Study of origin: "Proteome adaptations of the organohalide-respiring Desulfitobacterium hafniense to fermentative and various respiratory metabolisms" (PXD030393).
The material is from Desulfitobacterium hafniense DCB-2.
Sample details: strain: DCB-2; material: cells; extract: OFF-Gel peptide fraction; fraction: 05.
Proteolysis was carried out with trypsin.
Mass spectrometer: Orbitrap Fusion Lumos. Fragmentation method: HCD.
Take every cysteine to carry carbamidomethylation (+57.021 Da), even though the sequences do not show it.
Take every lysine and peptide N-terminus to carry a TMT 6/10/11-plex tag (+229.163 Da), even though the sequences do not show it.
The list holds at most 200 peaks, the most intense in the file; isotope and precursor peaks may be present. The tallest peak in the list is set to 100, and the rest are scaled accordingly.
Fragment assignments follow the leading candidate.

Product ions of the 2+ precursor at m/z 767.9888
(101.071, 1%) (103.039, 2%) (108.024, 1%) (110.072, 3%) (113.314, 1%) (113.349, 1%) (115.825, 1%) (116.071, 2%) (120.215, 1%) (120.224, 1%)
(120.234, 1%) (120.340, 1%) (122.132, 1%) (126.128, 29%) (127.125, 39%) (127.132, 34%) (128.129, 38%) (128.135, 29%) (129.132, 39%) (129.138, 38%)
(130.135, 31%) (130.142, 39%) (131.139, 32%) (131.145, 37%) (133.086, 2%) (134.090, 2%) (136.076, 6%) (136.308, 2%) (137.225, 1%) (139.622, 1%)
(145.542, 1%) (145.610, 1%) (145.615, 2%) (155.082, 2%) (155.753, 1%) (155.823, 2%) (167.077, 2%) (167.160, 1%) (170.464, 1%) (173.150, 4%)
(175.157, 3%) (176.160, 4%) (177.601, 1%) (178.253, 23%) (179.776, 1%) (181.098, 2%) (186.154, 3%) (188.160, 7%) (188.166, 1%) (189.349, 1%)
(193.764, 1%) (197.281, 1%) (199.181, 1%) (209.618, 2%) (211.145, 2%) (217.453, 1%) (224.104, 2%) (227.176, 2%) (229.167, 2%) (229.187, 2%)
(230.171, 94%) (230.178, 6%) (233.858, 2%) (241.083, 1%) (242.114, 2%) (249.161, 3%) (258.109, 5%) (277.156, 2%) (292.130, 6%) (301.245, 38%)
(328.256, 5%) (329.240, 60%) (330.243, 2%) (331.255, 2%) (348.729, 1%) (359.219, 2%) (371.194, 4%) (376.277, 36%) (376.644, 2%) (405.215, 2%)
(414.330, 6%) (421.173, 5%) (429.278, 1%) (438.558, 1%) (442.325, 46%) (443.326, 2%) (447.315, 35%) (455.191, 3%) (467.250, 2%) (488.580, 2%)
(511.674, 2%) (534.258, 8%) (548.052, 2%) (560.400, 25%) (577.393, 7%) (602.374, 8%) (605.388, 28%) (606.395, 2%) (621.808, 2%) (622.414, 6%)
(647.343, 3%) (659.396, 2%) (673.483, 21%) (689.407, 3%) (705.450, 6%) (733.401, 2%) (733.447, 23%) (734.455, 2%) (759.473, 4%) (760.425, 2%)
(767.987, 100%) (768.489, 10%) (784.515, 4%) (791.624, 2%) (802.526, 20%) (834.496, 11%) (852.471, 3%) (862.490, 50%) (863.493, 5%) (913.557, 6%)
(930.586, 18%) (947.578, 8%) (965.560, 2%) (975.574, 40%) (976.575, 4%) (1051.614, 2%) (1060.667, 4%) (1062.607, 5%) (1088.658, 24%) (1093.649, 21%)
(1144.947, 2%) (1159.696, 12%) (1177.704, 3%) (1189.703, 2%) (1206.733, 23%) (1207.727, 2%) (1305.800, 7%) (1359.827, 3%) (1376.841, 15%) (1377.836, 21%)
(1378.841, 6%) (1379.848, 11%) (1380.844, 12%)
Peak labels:
- 101.071: imm. Q
- 126.128: reporter ion
- 127.125: reporter ion
- 127.132: reporter ion
- 128.129: reporter ion
- 128.135: reporter ion
- 129.132: reporter ion
- 129.138: reporter ion
- 130.135: reporter ion
- 130.142: reporter ion
- 131.139: reporter ion
- 131.145: reporter ion
- 136.076: imm. Y
- 199.181: int(LL-CO)
- 227.176: int(LL)
- 230.171: whole tag
- 249.161: int(LY-CO)
- 258.109: int(QE)
- 277.156: int(LY)
- 292.130: int(YQ)
- 301.245: a1
- 329.240: b1
- 330.243: b1 M+1
- 371.194: int(QEL)
- 376.277: y1
- 405.215: int(LYQ)
- 414.330: a2
- 421.173: int(YQE)
- 442.325: b2
- 443.326: b2 M+1
- 447.315: y2
- 534.258: int(LYQE)
- 560.400: y3
- 577.393: a3
- 605.388: b3
- 606.395: b3 M+1
- 673.483: y4
- 705.450: a4
- 733.447: b4
- 734.455: b4 M+1
- 759.473: precursor-NH3^2
- 767.987: precursor^2
- 768.489: precursor^2 M+1
- 784.515: y5-H2O
- 802.526: y5
- 834.496: a5
- 862.490: b5
- 863.493: b5 M+1
- 913.557: y6-NH3
- 930.586: y6
- 947.578: a6
- 975.574: b6
- 976.575: b6 M+1
- 1060.667: a7
- 1088.658: b7
- 1093.649: y7
- 1159.696: b8
- 1189.703: y8-NH3
- 1206.733: y8
- 1207.727: y8 M+1
Proposed sequence: VLYQELLAK
Estimated probability: 0.99
Alternatives: -
PTMs: only the fixed ones | Calculated monoisotopic mass: 1533.9536 Da | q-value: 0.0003 | Source protein: Prokaryotic membrane lipoprotein lipid attachment site profile (Dhaf_0273, B8G0S2) | Position in protein: 48-56 | Precursor neutral mass: 1533.963 Da | Residues the ladder does not order: none